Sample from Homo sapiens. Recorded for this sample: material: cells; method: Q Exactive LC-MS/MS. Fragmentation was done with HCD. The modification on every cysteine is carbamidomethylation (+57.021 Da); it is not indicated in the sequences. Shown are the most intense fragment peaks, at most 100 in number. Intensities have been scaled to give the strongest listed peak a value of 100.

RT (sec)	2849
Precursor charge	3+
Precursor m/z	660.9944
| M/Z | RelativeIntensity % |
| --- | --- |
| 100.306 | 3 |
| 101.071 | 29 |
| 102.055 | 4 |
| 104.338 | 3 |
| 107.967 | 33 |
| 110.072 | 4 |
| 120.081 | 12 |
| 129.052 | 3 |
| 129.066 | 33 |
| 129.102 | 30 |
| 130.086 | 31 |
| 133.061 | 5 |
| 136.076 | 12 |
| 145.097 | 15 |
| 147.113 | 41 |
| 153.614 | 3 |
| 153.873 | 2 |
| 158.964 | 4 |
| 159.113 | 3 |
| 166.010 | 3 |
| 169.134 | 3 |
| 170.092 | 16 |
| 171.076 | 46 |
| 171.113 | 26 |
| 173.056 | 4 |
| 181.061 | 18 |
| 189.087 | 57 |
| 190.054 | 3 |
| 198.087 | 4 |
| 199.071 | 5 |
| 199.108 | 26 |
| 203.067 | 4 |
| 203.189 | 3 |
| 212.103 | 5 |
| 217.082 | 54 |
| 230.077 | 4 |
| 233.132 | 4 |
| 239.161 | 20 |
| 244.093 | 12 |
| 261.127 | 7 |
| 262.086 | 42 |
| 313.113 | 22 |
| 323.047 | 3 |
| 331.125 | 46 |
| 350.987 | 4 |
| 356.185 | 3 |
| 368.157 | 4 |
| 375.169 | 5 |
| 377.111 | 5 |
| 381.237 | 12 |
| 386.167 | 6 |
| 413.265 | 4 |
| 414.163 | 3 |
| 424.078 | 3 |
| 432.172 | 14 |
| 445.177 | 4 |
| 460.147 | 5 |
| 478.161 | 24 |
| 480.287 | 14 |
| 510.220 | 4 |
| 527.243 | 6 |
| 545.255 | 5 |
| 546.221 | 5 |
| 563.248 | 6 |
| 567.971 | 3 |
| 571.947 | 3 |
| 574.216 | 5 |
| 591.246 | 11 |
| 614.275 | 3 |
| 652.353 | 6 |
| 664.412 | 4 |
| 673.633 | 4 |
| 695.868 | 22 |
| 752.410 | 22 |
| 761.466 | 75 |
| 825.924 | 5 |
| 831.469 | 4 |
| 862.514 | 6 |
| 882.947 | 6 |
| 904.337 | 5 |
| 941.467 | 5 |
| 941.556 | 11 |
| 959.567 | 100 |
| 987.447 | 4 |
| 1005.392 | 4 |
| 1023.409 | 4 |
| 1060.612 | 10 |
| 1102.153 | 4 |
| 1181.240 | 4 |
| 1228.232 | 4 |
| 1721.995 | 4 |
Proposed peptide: TDNM[+15.9949]LSDQTPTPTRFLK
Probability correct: 99%
Modified residues: oxidation on M4
Formula: C84H137N23O30S
Theoretical neutral mass: 1979.9622 Da
Precursor error: -0.4 ppm
Source protein: Cyclic AMP-responsive element-binding protein 5 (CREB5, Q02930)
Protein's organism: Homo sapiens
Observed mass: 1979.961 Da
Residues the ladder does not order: T1-D2, D7-Q8, T13-L16
Interpreted peaks: 147.113 = y1, 664.412 = y5, 761.466 = y6, 381.237 = y6(2+), 862.514 = y7, 959.567 = y8, 480.287 = y8(2+), 1060.612 = y9, 652.353 = y11(2+), 695.868 = y12(2+), 752.410 = y13(2+), 825.924 = y14(2+), 882.947 = y15(2+), 217.082 = b2, 331.125 = b3, 478.161 = b4, 591.246 = b5, 129.102 = y1-18, 130.086 = y1-17, 941.556 = y8-18, 199.071 = b2-18, 313.113 = b3-18, 414.163 = b4-64, 460.147 = b4-18, 527.243 = b5-64, 574.216 = b5-17, 614.275 = b6-64, 904.337 = b8-17, 189.087 = a2, 563.248 = a5, 171.113 = int(TP-28), 199.108 = int(TP), 203.067 = int(SD), 230.077 = int(DN), 233.132 = int(M[+15.9949]L-28), 244.093 = int(DQ), 261.127 = int(M[+15.9949]L), 262.086 = int(NM[+15.9949]), 375.169 = int(NM[+15.9949]L), 377.111 = int(DNM[+15.9949]), 432.172 = int(SDQT), 101.071 = immonium Q, 120.081 = immonium F